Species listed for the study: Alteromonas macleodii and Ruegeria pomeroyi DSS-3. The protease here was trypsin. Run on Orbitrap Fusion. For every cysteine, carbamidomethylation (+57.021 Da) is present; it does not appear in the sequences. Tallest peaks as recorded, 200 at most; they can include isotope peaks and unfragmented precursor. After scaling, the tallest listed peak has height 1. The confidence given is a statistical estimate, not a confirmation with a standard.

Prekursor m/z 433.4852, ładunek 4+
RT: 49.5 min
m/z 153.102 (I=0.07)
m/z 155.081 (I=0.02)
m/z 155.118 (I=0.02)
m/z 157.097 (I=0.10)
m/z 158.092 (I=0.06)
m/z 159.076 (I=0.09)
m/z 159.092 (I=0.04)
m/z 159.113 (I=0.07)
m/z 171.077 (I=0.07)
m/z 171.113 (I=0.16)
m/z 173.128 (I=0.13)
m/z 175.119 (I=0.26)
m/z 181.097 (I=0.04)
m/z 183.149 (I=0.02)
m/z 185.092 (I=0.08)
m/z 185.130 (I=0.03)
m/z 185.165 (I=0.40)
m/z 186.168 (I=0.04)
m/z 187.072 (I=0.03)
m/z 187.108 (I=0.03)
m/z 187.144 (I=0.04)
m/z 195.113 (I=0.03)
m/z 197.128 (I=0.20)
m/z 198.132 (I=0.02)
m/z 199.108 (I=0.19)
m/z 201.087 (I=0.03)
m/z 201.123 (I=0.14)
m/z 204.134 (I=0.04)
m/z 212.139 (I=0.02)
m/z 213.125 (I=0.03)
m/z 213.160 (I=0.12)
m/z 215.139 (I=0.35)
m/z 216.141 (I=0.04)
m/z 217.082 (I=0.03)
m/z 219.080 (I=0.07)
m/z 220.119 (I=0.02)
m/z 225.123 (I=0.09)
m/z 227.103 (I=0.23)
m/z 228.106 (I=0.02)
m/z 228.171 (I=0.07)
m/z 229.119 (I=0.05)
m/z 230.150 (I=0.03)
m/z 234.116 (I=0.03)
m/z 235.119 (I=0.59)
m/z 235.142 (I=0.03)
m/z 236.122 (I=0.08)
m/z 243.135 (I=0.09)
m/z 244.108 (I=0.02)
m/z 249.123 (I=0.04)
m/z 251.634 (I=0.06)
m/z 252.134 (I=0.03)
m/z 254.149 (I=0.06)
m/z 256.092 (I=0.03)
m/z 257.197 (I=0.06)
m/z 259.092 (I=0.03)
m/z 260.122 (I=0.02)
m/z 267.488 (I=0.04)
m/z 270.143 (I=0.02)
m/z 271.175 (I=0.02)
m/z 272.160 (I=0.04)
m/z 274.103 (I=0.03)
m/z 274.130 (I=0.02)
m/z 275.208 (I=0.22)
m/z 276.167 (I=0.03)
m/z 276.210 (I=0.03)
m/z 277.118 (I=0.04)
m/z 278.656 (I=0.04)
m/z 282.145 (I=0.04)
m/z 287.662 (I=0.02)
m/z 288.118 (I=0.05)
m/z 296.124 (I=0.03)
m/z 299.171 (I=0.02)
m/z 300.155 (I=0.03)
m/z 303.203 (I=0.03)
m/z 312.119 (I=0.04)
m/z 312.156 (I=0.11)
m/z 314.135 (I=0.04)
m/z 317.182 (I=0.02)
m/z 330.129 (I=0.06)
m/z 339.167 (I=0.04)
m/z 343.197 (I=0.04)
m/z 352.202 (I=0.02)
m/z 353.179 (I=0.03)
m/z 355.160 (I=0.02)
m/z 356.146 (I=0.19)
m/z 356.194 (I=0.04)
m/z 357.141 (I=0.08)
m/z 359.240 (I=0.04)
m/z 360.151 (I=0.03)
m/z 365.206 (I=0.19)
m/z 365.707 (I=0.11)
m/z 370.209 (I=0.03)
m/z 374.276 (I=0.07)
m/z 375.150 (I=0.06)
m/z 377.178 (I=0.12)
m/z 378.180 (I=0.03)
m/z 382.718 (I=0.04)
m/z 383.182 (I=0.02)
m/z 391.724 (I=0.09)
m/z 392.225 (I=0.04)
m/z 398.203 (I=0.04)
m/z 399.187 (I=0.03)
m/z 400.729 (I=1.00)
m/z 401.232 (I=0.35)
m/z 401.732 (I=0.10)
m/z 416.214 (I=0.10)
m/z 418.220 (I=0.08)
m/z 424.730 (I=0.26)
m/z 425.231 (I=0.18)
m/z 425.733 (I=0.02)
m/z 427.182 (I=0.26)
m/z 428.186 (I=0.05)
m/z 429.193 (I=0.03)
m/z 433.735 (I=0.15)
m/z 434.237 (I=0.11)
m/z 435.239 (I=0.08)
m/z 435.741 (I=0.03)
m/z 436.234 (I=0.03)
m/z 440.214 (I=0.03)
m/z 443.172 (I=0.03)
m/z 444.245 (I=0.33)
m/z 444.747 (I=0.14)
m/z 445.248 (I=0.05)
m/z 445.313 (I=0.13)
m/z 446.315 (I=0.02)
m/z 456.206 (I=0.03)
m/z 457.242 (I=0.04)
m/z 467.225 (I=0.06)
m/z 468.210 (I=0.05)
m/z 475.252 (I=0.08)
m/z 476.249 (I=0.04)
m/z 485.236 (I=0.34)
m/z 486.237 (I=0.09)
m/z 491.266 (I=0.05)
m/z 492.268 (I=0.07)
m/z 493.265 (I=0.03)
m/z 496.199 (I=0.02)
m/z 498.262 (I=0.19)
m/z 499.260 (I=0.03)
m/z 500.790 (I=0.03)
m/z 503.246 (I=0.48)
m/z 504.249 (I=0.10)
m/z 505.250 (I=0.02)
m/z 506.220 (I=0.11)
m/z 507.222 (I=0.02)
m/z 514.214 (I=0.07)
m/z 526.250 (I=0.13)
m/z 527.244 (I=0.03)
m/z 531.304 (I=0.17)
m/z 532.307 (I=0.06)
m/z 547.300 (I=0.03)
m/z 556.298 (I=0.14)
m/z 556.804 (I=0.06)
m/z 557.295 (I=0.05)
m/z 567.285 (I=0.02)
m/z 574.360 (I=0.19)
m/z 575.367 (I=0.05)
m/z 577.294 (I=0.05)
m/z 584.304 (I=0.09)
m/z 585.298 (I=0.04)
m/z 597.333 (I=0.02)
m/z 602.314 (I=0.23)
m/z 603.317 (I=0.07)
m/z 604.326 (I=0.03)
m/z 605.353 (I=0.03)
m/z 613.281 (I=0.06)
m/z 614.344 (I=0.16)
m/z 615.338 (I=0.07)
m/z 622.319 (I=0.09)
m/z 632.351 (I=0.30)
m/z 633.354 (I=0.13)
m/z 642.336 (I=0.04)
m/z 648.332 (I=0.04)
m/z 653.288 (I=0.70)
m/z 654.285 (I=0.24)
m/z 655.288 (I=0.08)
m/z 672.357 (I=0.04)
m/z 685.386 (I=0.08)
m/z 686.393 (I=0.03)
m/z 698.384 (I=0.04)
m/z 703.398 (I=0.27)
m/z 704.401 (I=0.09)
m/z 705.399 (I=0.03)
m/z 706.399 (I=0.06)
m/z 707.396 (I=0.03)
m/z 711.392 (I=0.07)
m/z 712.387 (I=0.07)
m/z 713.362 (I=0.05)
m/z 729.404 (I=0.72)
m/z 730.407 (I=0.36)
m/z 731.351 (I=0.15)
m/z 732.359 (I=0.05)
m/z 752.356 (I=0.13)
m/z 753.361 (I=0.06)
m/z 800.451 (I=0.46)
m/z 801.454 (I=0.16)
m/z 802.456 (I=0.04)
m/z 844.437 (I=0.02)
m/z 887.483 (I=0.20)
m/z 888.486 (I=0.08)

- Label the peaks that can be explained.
  275.208 (y2) | 374.276 (y3) | 445.313 (y4) | 574.360 (y5) | 703.398 (y6) | 352.202 (y6(2+)) | 800.451 (y7) | 400.729 (y7(2+)) | 267.488 (y7(3+)) | 887.483 (y8) | 444.245 (y8(2+)) | 500.790 (y9(2+)) | 230.150 (b2) | 416.214 (b4) | 503.246 (b5) | 602.314 (b6) | 731.351 (b7) | 844.437 (b8) | 257.197 (y2-18) | 685.386 (y6-18) | 343.197 (y6-18(2+)) | 391.724 (y7-18(2+)) | 556.298 (y10-18(2+)) | 212.139 (b2-18) | 213.125 (b2-17) | 270.143 (b3-17) | 398.203 (b4-18) | 399.187 (b4-17) | 485.236 (b5-18) | 584.304 (b6-18) | 475.252 (a5) | 256.092 (internal-GES-18) | 274.103 (internal-GES) | 282.145 (internal-EAV-18) | 288.118 (internal-TGE) | 296.124 (internal-SPE-18) | 300.155 (internal-EAV) | 312.119 (internal-EEA-18) | 314.135 (internal-SPE) | 330.129 (internal-EEA) | 356.146 (internal-PEE) | 375.150 (internal-TGES) | 427.182 (internal-PEEA) | 526.250 (internal-PEEAV) | 276.210 (y2 13C) | 392.225 (y7-18(2+) 13C) | 401.232 (y7(2+) 13C) | 401.732 (y7(2+) 13C2) | 428.186 (internal-PEEA 13C) | 444.747 (y8(2+) 13C) | 445.248 (y8(2+) 13C2) | 446.315 (y4 13C) | 486.237 (b5-18 13C) | 504.249 (b5 13C) | 505.250 (b5 13C2) | 556.804 (y10-18(2+) 13C) | 575.367 (y5 13C) | 603.317 (b6 13C) | 686.393 (y6-18 13C) | 704.401 (y6 13C) | 732.359 (b7 13C) | 801.454 (y7 13C) | 802.456 (y7 13C2) | 888.486 (y8 13C)

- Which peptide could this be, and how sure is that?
  KTGESVELSPEEAVKK
Match confidence: very strong, 99%
Probable second peptide in the scan: SATLGMVGK/2 at m/z 432.24, with 159.076 (b2) | 204.134 (y2) | 260.122 (b3) | 303.203 (y3) | 491.266 (y5) | 705.399 (y7)